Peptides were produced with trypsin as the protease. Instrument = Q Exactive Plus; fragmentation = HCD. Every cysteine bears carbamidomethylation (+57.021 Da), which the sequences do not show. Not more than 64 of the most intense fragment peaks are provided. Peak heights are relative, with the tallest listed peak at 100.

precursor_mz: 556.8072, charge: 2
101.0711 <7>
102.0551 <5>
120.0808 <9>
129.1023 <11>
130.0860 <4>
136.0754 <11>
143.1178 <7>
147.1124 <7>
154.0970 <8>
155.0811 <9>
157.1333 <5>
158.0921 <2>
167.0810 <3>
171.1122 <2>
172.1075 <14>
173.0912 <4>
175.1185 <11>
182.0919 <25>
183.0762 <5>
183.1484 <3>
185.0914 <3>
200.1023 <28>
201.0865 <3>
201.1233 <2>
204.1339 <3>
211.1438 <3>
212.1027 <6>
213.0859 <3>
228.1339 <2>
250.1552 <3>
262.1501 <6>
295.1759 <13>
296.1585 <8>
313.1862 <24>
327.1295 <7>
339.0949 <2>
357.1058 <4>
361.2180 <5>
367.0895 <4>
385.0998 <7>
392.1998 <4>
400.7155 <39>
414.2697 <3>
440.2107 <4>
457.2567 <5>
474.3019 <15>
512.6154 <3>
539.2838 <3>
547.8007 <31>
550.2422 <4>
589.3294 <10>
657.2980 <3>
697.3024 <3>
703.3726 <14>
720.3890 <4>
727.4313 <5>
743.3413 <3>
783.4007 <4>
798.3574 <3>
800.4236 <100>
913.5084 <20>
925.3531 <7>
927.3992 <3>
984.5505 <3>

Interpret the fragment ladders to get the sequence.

Since the precursor at m/z 556.8072 has charge 2+, its neutral mass is 1111.600 Da.

y fragments, read from the C-terminus, starting with one water and one proton (19.018):
y1 175.1185: +156.1007 = R
y2 262.1501: +87.0316 = S
y3 361.2180: +99.0679 = V
y4 474.3019: +113.0839 = L/I
y5 589.3294: +115.0275 = D
y6 703.3726: +114.0432 = N
y7 800.4236: +97.0510 = P
y8 913.5084: +113.0848 = L/I
y9 984.5505: +71.0421 = A
The gap from the last y ion to the whole peptide (MH+) is 128.06, which corresponds to Q

b-ion ladder, read starting at the N-terminus, from a single proton (1.007):
b2 200.1023: +199.0950 = tentatively A + Q, order unknown
b3 313.1862: +113.0839 = L/I

Peptide match QALPNDLVSR; calc. mass 1111.599 Da. Telling L from I takes more than these masses.

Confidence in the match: firm
Fragment annotation: 175.12 (y1); 262.15 (y2); 361.22 (y3); 474.30 (y4); 589.33 (y5); 703.37 (y6); 800.42 (y7); 400.72 (y7 2+); 913.51 (y8); 457.26 (y8 2+); 984.55 (y9); 200.10 (b2); 313.19 (b3); 158.09 (y1-NH3); 783.40 (y7-NH3); 392.20 (y7-NH3 2+); 182.09 (b2-H2O); 183.08 (b2-NH3); 295.18 (b3-H2O); 296.16 (b3-NH3); 101.07 (a1); 172.11 (a2); 547.80 (parent-H2O 2+); 183.15 (internal-LP-CO); 211.14 (internal-LP); 212.10 (internal-PN); 327.13 (internal-PND); 440.21 (internal-LPND); 539.28 (internal-PNDLV)